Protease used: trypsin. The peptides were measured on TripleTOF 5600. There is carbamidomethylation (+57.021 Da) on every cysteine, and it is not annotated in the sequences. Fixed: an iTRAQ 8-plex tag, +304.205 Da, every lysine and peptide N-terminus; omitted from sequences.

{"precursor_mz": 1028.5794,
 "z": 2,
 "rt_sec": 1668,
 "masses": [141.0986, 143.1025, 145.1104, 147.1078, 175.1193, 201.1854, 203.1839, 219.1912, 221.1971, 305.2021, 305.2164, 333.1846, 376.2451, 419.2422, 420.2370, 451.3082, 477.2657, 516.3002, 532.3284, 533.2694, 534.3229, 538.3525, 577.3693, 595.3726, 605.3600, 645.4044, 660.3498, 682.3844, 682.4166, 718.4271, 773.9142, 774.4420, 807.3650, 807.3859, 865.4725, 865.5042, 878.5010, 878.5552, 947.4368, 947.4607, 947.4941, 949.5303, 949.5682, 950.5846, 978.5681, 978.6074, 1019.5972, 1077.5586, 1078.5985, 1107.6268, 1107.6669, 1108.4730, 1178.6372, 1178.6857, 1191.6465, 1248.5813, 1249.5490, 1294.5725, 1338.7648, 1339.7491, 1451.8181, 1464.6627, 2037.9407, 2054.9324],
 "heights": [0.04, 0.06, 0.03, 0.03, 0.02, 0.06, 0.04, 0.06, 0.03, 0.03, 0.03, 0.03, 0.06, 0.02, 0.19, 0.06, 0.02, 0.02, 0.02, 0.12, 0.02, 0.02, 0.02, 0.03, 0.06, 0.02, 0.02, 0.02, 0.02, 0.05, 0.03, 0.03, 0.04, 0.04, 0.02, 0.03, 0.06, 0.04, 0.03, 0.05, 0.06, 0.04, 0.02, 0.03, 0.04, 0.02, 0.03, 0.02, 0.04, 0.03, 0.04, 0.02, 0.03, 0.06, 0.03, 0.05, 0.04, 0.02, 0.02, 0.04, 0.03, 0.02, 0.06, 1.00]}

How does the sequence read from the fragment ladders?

For the precursor at m/z 1028.5794 in charge state 2+, the neutral mass is 2055.144 Da.

Take water plus a proton (19.018) as the start and read the y series from the C-terminus:
y2 538.3525: +519.3347 = a mass that would fit K(+304.21) + S
y3 595.3726: +57.0201 = G
y4 682.4166: +87.0440 = S
y? 949.5682: +267.1516 = a gap, left open
y? 1078.5985: +129.0303 = E
y? 1338.7648: +260.1663 = a mass that would fit F + L/I
Last y ion to MH+: 717.39 = a gap, left open

For the b series, read from the N-terminus and start from a proton (1.007):
b1 376.2451: +375.2378 = A with the terminal +304.21
b3 534.3229: +158.0778 = a mass that would fit A + S, or G + T
b4 605.3600: +71.0371 = A
b5 718.4271: +113.0671 = L/I
b6 865.5042: +147.0771 = F
b7 978.6074: +113.1032 = L/I
b9 1178.6857: +200.0783 = a mass that would fit A + E

The complement of y 949.5682 lies 71.10 from b 1178.6857: A
The complement of y 682.4166 lies 196.06 from b 1178.6857: a gap, left open

Reading, N- to C-terminus: A(158.0778 Da)ALFLEA(196.06 Da)SG(519.3347 Da) (unresolved stretches are given as masses). L stands for leucine or isoleucine, which have the same mass.

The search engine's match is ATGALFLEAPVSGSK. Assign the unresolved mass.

The gap of 158.0778 is TG, calculated 158.069.
The gap of 196.06 is PV, calculated 196.121.
The gap of 519.3347 is SK(itraq8), calculated 519.332.
The whole peptide comes to 2055.183 Da, against 2055.144 measured.

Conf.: 0.99
Assigned peaks: 538.3525 y2; 595.3726 y3; 682.4166 y4; 949.5682 y7; 1078.5985 y8; 1338.7648 y10; 1451.8181 y11; 376.2451 b1; 534.3229 b3; 605.3600 b4; 718.4271 b5; 865.5042 b6; 978.6074 b7; 1107.6268 b8; 1178.6857 b9; 577.3693 y3-H2O; 516.3002 b3-H2O; 1019.5972 p-H2O^2; 305.2164 whole tag